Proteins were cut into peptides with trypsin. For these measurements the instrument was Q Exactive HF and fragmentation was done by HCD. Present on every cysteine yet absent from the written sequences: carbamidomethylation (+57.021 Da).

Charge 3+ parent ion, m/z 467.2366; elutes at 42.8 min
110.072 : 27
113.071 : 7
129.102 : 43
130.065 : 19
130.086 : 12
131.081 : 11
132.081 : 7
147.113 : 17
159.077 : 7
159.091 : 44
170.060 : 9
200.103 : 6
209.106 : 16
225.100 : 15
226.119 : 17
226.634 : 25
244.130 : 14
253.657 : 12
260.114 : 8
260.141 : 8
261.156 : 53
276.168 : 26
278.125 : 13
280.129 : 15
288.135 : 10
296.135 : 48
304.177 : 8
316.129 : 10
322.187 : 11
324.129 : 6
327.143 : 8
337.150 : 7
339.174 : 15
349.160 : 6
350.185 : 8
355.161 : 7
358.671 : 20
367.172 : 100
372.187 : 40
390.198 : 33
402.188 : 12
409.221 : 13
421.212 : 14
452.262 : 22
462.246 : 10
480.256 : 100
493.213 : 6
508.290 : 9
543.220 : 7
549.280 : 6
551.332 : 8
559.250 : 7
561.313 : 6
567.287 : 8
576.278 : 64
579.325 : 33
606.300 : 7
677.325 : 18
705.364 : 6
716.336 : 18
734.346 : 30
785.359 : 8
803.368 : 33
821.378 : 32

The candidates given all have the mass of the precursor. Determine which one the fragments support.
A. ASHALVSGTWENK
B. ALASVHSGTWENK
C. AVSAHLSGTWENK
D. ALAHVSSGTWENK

Result: A, ASHALVSGTWENK. Matched b and y ion counts: 13 for A, 9 for B, 9 for C and 9 for D.

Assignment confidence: high
Peak assignments: 110.072 is immonium H | 129.102 is y1-H2O | 130.086 is y1-NH3 | 131.081 is y2²⁺ | 147.113 is y1 | 159.077 is b2 | 159.091 is immonium W | 244.130 is y2-NH3 | 260.141 is internal TW-CO | 261.156 is y2 | 278.125 is b3-H2O | 280.129 is y4-NH3²⁺ | 288.135 is internal TW | 296.135 is b3 | 316.129 is internal WE | 322.187 is internal HAL | 339.174 is a4 | 349.160 is b4-H2O | 358.671 is y6-H2O²⁺ | 367.172 is b4 | 372.187 is y3-H2O | 390.198 is y3 | 402.188 is y7-H2O²⁺ | 409.221 is internal SHAL | 452.262 is a5 | 462.246 is b5-H2O | 480.256 is b5 | 551.332 is a6 | 559.250 is y4-NH3 | 561.313 is b6-H2O | 576.278 is y4 | 579.325 is b6 | 677.325 is y5 | 705.364 is b8-H2O | 716.336 is y6-H2O | 734.346 is y6 | 803.368 is y7-H2O | 821.378 is y7